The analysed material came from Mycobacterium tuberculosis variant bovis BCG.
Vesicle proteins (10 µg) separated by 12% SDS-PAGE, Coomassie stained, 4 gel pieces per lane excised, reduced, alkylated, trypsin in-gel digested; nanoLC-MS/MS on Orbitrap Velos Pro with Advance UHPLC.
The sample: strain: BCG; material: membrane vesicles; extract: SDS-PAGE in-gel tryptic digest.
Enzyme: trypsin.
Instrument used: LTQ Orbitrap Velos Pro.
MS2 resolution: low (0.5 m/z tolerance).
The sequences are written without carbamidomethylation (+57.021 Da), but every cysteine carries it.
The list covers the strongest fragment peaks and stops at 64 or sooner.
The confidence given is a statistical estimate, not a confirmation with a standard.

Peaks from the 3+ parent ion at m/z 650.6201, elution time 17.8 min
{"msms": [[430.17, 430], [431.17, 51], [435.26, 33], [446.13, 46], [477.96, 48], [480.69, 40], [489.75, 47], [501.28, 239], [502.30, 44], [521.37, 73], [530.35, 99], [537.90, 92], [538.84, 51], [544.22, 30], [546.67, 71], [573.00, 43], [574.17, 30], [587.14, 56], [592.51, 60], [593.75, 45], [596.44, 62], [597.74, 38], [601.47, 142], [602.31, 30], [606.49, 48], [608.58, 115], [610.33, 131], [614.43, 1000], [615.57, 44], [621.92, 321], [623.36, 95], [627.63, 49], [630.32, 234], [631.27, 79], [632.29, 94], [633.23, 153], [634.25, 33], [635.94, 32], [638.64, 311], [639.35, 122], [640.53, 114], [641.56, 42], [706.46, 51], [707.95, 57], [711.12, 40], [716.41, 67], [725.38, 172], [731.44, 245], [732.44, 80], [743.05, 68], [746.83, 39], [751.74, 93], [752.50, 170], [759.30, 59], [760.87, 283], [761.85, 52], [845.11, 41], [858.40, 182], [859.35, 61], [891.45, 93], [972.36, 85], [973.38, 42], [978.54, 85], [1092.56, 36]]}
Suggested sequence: SQHM(+15.99)STAVNSCTEAPASR
Certainty: 0.99
Modifications: oxidation on M4; Calculated monoisotopic mass: 1948.8367 Da; Intensity explained: 49%; Order taken from the database: Q2-S5, T6-A7, P15-R18
What each peak is: 430.17 is y4; 501.28 is y5; 630.32 is y6; 731.44 is y7; 891.45 is y8; 978.54 is y9; 489.75 is y9^2; 1092.56 is y10; 596.44 is y11^2; 621.92 is y17^3; 587.14 is b5; 759.30 is b7; 858.40 is b8; 972.36 is b9; 530.35 is b10^2; 610.33 is b11^2; 725.38 is b13^2; 760.87 is b14^2; 537.90 is y10-H2O^2; 601.47 is b11-H2O^2; 431.17 is y4 13C; 502.30 is y5 13C; 631.27 is y6 13C; 732.44 is y7 13C; 859.35 is b8 13C; 973.38 is b9 13C